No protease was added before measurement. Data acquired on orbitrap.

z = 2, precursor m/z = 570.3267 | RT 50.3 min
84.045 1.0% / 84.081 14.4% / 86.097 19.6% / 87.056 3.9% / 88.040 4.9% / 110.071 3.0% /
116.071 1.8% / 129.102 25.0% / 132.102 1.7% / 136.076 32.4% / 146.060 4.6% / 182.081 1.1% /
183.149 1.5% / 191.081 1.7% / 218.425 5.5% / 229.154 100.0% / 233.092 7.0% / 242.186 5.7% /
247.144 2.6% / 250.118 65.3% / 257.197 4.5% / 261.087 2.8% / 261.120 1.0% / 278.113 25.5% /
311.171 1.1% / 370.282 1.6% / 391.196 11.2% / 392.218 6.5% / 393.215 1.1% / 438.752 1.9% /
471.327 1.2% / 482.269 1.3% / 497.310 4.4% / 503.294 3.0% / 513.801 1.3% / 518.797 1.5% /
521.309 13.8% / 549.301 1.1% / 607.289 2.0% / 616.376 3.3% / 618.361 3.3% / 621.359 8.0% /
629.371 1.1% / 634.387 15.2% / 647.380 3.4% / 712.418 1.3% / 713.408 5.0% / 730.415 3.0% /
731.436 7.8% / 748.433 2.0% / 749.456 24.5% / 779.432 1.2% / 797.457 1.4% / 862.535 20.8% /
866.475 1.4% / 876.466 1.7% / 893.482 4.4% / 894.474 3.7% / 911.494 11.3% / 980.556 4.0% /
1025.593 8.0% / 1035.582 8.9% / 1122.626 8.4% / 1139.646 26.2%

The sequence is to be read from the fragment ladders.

The precursor appears at m/z 570.3267 with charge 2+; its neutral mass is 1138.639 Da.

Series: y; read from: C-terminus; start: water plus a proton (19.018):
y1 132.102: +113.084 = L/I
y2 229.154: +97.052 = P
y3 392.218: +163.064 = Y
y5 621.359: +229.141 = a gap (could be K + T, in either order)
y6 749.456: +128.097 = K
y7 862.535: +113.079 = L/I
y8 1025.593: +163.058 = Y
Interval from the last y ion to the full peptide (MH+): 114.05 = N

We read the b series from the N-terminus, starting from a proton (1.007):
b2 278.113: +277.106 = a gap (could be N + Y, in either order)
b3 391.196: +113.083 = L/I
b5 647.380: +256.184 = perhaps K + K
b6 748.433: +101.053 = T
b7 911.494: +163.061 = Y
End of the b ladder to MH+ - H2O: 210.14 = a gap (could be L/I + P, in either order)

Given the precursor mass, the b ion at 647.380 and the y ion at 621.359 break bonds that are 128.09 apart: K

Match = NYIKKTYPL, mass (calc.) = 1138.639 Da. Note that the steps do not separate L from I.

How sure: 99%
Ion assignments:
84.081 → K-NH3 immonium
86.097 → L/I immonium
87.056 → a1
132.102 → y1
136.076 → Y immonium
229.154 → y2
242.186 → int(IK)
250.118 → a2
257.197 → int(KK)
261.087 → b2-NH3
261.120 → int(YP)
278.113 → b2
370.282 → int(IKK)
391.196 → b3
392.218 → y3
393.215 → int(KTY)
471.327 → int(IKKT)
521.309 → int(KKTY)
621.359 → y5
629.371 → b5-H2O
647.380 → b5
730.415 → b6-H2O
731.436 → y6-H2O
748.433 → b6
749.456 → y6
862.535 → y7
893.482 → b7-H2O
894.474 → b7-NH3
911.494 → b7
1025.593 → y8
1139.646 → parent